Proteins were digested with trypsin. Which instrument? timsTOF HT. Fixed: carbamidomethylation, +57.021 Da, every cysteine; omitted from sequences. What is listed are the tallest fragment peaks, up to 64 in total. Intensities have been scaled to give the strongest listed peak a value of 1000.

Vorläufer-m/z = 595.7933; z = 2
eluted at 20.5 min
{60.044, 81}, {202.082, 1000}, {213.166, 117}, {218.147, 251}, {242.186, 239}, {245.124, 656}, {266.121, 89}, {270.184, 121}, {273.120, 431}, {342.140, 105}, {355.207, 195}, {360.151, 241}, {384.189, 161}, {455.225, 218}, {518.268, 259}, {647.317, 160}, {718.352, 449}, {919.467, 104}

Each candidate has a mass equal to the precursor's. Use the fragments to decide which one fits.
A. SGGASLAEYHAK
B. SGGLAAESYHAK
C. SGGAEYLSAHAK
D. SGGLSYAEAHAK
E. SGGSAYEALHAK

A, SGGASLAEYHAK.

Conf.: near certain, 99%
Peak assignments: 60.044 (a1+) | 202.082 (b3+) | 218.147 (y2+) | 245.124 (a4+) | 273.120 (b4+) | 342.140 (b5-H2O+) | 355.207 (y3+) | 360.151 (b5+) | 455.225 (b6-H2O+) | 518.268 (y4+) | 647.317 (y5+) | 718.352 (y6+)